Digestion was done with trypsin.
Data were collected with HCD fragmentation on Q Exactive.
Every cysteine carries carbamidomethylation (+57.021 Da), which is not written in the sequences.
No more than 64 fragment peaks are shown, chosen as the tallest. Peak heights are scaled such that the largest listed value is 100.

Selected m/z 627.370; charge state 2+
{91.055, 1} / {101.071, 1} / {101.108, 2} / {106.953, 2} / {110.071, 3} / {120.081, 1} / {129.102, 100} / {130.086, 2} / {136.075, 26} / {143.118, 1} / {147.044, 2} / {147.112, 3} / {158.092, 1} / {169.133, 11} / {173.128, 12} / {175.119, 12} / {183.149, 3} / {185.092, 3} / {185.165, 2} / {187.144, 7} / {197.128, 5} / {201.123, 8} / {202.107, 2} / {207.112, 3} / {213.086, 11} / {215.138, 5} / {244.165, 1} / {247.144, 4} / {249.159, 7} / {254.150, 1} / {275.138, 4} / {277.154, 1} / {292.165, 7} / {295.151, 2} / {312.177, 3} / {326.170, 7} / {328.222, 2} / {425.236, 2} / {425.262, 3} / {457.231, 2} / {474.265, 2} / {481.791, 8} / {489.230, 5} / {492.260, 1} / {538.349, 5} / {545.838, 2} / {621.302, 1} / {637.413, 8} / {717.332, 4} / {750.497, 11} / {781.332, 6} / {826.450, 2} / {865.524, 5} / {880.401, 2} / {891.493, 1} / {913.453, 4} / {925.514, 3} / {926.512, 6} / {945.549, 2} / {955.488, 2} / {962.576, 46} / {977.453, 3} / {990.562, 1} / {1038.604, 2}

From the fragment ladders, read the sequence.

Precursor m/z 627.370 at 2+ works out to 1252.725 Da neutral mass.

Series: y; read from: C-terminus; start: water plus a proton (19.018):
y1 175.119: +156.101 = R
y2 312.177: +137.058 = H
y3 425.262: +113.085 = L/I
y4 538.349: +113.087 = L/I
y5 637.413: +99.064 = V
y6 750.497: +113.084 = L/I
y7 865.524: +115.027 = D
y8 962.576: +97.052 = P
The whole peptide (MH+) lies 291.16 above the last y ion, matching a mass that would fit K + Y

Together the steps give <291.16>PDLVLLHR, with each open stretch written as its mass. Read L as L or I.

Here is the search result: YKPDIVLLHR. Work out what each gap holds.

291.16 Da is YK, whose residues add up to 291.158.
The whole peptide comes to 1252.729 Da, against 1252.725 measured.

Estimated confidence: firm
Peak assignments: y1 at 175.119; y2 at 312.177; y3 at 425.262; y4 at 538.349; y5 at 637.413; y6 at 750.497; y7 at 865.524; y8 at 962.576; y8++ at 481.791; y9++ at 545.838; b2 at 292.165; y1-NH3 at 158.092; y2-NH3 at 295.151; y8-NH3 at 945.549; b2-NH3 at 275.138; internal PDI at 326.170; internal PDIV at 425.236; imm K at 101.108; imm H at 110.071; imm Y at 136.075